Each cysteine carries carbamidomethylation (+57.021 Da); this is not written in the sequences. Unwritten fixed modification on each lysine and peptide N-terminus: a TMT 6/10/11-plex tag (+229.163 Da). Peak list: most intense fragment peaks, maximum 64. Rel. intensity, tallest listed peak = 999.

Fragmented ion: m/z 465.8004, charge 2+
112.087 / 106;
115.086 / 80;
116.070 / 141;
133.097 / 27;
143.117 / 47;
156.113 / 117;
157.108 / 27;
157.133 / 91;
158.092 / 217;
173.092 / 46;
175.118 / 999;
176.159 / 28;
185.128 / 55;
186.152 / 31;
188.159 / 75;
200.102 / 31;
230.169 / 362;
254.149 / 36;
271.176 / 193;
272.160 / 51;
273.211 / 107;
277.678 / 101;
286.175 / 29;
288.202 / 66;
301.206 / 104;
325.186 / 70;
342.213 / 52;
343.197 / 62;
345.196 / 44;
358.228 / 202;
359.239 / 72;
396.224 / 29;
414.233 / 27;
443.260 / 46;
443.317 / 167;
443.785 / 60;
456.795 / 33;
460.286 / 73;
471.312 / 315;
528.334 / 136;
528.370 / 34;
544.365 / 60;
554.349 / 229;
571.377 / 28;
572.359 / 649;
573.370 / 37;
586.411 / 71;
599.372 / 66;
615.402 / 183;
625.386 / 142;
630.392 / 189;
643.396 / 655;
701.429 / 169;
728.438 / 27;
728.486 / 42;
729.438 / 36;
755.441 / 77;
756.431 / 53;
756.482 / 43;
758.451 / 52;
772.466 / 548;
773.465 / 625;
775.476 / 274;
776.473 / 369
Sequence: AGITAIR
Estimated confidence: very high, 99%
Theoretical neutral mass: 929.5861 Da
Mass error: +0.2 ppm
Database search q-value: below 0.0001
Protein match: T-complex protein 1 subunit gamma (CCT3, P48605)
Protein positions: 309-315
Organism: Drosophila melanogaster
Ions assigned: Imm-R-NH3 = 112.09, y1-H2O = 157.11, internal AI-CO = 157.13, y1-NH3 = 158.09, internal TA = 173.09, y1 = 175.12, internal AI = 185.13, intact tag = 230.17, internal GIT-H2O = 254.15, y2-NH3 = 271.18, internal GIT = 272.16, a1 = 273.21, internal ITA = 286.18, y2 = 288.20, b1 = 301.21, y3-NH3 = 342.21, internal GITA = 343.20, b2 = 358.23, y3 = 359.24, y4-NH3 = 443.26, a3 = 443.32, precursor-H2O^2 = 456.80, y4 = 460.29, b3 = 471.31, a4 = 544.37, b4-H2O = 554.35, b4 = 572.36, y5 = 573.37, a5 = 615.40, b5-H2O = 625.39, y6 = 630.39, b5 = 643.40, a6 = 728.49, b6 = 756.48

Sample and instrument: Sample: Drosophila melanogaster. Proteins were digested with trypsin. Instrument and fragmentation method: Orbitrap Fusion, HCD.